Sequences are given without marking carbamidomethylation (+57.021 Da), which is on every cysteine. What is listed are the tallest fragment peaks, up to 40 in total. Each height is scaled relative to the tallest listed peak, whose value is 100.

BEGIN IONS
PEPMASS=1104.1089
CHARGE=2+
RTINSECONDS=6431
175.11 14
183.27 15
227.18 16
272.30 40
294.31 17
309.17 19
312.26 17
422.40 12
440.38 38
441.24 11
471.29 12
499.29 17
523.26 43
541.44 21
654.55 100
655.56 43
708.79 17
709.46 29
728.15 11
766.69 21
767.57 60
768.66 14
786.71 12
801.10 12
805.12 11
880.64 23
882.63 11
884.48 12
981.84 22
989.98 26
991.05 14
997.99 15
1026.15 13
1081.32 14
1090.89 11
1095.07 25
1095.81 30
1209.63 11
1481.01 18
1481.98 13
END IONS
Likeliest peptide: AGTPITWGDDVLTILPATLPR [secure, 99%]
Mods: none
Formula: C101H163N25O30
Mass error: +1.6 ppm
Matched intensity: 60%
Cleavages seen: 10 of 20
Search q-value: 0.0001
Protein match: Precorrin-2 C(20)-methyltransferase (cobI, A0A1S1P351)
Peak labels: 654.55 = y6, 767.57 = y7, 655.56 = y6 13C, 272.30 = y2, 440.38 = b5, 709.46 = b7-H2O, 989.98 = y18++, 1095.07 = p-H2O++, 880.64 = y8, 981.84 = y9, 541.44 = b6, 309.17 = b4-H2O, 1481.01 = y14, 768.66 = y7 13C, 175.11 = y1, 1481.98 = y14 13C, 422.40 = b5-H2O, 441.24 = b5 13C

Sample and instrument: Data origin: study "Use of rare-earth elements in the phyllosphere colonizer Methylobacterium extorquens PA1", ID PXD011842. The biological source of the sample is Methylorubrum extorquens PA1. The sample: strain: PA1; material: bacterial cells. The peptides come from proteins digested with trypsin. Fragment spectra were generated by HCD and measured on Orbitrap Fusion. Expect fragment mass errors of up to 0.5 m/z.